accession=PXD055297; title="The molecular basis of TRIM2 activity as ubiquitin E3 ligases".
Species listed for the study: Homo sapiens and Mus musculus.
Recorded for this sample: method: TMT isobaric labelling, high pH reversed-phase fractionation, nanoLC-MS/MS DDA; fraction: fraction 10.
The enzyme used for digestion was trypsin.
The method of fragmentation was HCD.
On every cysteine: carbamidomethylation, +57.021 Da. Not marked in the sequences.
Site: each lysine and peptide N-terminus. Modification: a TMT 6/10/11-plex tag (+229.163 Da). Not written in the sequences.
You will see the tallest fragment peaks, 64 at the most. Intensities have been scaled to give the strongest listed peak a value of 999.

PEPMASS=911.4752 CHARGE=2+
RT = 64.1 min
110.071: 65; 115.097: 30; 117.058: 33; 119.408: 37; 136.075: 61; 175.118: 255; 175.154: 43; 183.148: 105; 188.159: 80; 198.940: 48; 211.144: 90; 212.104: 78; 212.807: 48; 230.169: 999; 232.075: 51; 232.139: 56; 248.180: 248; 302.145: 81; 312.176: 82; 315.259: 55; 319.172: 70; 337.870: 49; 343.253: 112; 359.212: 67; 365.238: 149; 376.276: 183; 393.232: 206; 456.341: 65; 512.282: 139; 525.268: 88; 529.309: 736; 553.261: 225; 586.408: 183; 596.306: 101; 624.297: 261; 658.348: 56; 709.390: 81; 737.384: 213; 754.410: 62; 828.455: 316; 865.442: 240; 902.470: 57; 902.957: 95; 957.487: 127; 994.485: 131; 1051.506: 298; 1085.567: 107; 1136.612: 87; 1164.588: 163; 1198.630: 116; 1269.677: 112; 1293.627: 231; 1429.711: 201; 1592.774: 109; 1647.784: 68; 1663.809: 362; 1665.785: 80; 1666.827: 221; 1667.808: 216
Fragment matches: 175.12 [y1], 232.14 [y2], 319.17 [y3], 529.31 [y5], 658.35 [y6], 828.46 [y8], 957.49 [y9], 1085.57 [y10], 1198.63 [y11], 1269.68 [y12], 1429.71 [y13], 393.23 [b1], 553.26 [b2], 624.30 [b3], 737.38 [b4], 865.44 [b5], 994.49 [b6], 1051.51 [b7], 1164.59 [b8], 1293.63 [b9], 302.15 [y3-NH3], 512.28 [y5-NH3], 754.41 [y7-NH3], 365.24 [a1], 525.27 [a2], 596.31 [a3], 709.39 [a4], 902.47 [parent-H2O^2], 902.96 [parent-NH3^2], 183.15 [internal PL-CO], 211.14 [internal PL], 232.08 [internal CA], 136.08 [imm Y], 230.17 [whole tag]
Best match: YCALQEGIEPLSGR
Probability correct: 99%
Molecular formula: C76[13C]4H129N20[15N]O25S | Precursor error: +3.6 ppm | Specificity: one end was not made by the enzyme | Order not fixed by the main ion series: P10-L11